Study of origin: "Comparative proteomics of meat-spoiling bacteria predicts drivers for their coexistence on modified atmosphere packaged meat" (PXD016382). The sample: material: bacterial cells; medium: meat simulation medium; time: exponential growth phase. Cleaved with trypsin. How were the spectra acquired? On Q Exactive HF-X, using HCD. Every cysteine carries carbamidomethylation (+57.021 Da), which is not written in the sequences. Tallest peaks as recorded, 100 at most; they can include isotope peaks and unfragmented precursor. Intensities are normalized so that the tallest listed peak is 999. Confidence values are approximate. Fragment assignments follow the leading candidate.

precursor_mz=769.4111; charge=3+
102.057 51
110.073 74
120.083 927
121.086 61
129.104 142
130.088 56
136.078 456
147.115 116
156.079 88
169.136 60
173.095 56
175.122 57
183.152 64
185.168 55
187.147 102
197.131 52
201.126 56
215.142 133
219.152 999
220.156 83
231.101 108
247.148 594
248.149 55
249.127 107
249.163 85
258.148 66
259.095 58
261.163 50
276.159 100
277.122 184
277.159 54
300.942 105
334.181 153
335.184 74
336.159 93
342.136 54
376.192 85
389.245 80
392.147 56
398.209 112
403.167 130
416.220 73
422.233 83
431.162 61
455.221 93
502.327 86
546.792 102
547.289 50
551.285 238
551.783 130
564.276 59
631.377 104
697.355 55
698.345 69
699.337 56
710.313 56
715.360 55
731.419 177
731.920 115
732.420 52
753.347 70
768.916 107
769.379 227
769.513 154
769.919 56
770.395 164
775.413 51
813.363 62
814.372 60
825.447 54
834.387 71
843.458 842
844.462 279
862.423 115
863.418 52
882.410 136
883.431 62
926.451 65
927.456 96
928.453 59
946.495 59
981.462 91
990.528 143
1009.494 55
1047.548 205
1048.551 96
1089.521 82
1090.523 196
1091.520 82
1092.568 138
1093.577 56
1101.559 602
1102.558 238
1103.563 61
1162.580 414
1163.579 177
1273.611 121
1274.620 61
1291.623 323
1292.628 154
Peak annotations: {"102.06": "imm. E", "110.07": "imm. H", "136.08": "imm. Y", "156.08": "y1", "187.15": "a2", "197.13": "b2-H2O", "215.14": "b2", "398.21": "b4-H2O", "416.22": "b4", "551.29": "y10++", "551.78": "y10++ M+1", "825.45": "b16-NH3++", "834.39": "y7", "1092.57": "b10", "1093.58": "b10 M+1", "1101.56": "y10", "1102.56": "y10 M+1", "1103.56": "y10 M+2"}
Best candidate: LTNSIEVTAYIPGIGHNLQEH
P(correct): 90%
Other possibilities: none found
Mods: none
Formula: C102H160N28O33
Precursor mass error: +17.9 ppm
Explained intensity: 20%
Cleavages seen: 6 of 20
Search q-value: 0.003
Organism: Brochothrix thermosphacta
Measured neutral mass: 2305.211 Da
Peptide ends: one end was not made by the enzyme